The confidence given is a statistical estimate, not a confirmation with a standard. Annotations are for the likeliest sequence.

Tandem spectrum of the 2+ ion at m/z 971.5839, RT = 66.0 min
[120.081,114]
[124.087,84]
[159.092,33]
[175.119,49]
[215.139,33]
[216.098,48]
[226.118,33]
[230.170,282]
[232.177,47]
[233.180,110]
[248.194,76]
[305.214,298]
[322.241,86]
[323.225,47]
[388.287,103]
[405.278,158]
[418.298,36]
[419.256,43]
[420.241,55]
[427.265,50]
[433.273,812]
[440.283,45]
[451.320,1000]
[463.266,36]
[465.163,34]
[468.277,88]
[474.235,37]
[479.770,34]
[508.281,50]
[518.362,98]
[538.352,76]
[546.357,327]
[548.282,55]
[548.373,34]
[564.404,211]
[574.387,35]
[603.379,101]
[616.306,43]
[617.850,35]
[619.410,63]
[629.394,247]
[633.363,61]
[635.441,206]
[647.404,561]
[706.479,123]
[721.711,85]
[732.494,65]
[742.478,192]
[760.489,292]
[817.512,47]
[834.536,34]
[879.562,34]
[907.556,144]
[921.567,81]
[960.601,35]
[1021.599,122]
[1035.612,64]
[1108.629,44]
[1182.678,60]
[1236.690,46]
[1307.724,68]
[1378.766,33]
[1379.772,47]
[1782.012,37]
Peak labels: y1 +K[TMTpro] (451.32); y2 +I (564.40); y3 +A (635.44); y4 +A (706.48); y5 +Q (834.54); y6 +S (921.57); y7 +N (1035.61); y8 +F (1182.68); b1 +[TMTpro]-Q (433.27); b2 +L (546.36); b3 +T (647.40); b4 +I (760.49); b5 +F (907.56); b6 +N (1021.60); b7 +S (1108.63); b8 +Q (1236.69); b9 +A (1307.72); b10 +A (1378.77); y5-NH3 (817.51); b3-H2O (629.39); b4-H2O (742.48); a1 (405.28); a2 (518.36); a3 (619.41); a4 (732.49); a5 (879.56); internal-LT (215.14); internal-SQ (216.10); imm(F) (120.08); whole tag (305.21); b10 isotope (1379.77)
Rank 1: [TMTpro]-QLTIFNSQAAIK[TMTpro]
Probability: 0.99
Modifications: a TMTpro tag on the N-terminus and a TMTpro tag on K12; Elemental formula: C76[13C]14H150N18[15N]4O24; Calculated mass: 1941.1544 Da; Share of listed intensity explained: 73%; Cleavages seen: 11 of 11; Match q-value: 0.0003; Order taken from the database: none

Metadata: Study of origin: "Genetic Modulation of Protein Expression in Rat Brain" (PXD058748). The material is from Rattus norvegicus. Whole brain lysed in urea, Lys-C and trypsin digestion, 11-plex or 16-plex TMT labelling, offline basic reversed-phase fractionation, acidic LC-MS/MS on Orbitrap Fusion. The sample was digested using trypsin. Recorded with HCD fragmentation (instrument: Orbitrap Fusion).